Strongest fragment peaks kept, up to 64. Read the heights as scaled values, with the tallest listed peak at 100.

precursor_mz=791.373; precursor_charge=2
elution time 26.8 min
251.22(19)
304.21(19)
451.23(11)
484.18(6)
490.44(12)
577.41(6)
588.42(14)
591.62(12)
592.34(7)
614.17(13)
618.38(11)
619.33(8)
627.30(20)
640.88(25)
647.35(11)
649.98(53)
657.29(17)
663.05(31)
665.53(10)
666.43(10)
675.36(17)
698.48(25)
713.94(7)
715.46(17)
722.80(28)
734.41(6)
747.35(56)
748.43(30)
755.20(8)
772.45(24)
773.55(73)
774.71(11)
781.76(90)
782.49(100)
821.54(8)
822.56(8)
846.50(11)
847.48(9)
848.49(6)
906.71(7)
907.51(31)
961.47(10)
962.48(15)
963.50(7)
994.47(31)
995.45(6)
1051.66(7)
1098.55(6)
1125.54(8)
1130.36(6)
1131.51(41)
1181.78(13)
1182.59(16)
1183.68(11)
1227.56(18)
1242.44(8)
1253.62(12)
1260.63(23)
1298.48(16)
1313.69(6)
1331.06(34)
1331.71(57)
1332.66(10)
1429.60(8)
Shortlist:
  HLAEHSPYYEAMK[Label:13C(6)] (firm, 99%)
Mods: a heavy SILAC label on K13
Formula: C65[13C]6H102N18O21S
Monoisotopic mass: 1580.7389 Da
Matched intensity: 45%
Backbone bonds with an ion: 11 of 12
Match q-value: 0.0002
Protein: Heat shock protein 75 kDa, mitochondrial (Trap1, Q9CQN1)
Species: Mus musculus
Observed mass: 1580.731 Da
Order not fixed by the main ion series: H1-L2
Fragment matches: 251.22 (b2); 304.21 (b3-H2O); 451.23 (b4); 484.18 (y4); 588.42 (b5); 647.35 (y5); 649.98 (b11++); 657.29 (b6-H2O or y11-H2O++); 666.43 (y11++); 675.36 (b6); 713.94 (y12-H2O++); 715.46 (b12++); 772.45 (b7); 782.49 (precursor-H2O++); 907.51 (y7); 994.47 (y8); 995.45 (y8 iso1); 1098.55 (b9); 1131.51 (y9); 1227.56 (b10); 1260.63 (y10); 1313.69 (y11-H2O); 1331.71 (y11); 1332.66 (y11 iso1); 1429.60 (b12)

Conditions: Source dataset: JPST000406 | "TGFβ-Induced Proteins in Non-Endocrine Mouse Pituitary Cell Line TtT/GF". Species of origin: Mus musculus. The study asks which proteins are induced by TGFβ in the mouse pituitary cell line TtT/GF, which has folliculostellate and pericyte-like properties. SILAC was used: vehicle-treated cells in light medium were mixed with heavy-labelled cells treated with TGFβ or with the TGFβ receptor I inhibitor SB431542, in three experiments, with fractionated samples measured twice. Sample conditions: strain: TtT/GF; material: cultured cells; silac mix: vehicle (light) and TGFβ (heavy); fraction: fraction 10. The protein sample was treated with trypsin for digestion. Instrument for these spectra: LTQ Orbitrap. MS2 resolution: low (0.5 m/z tolerance).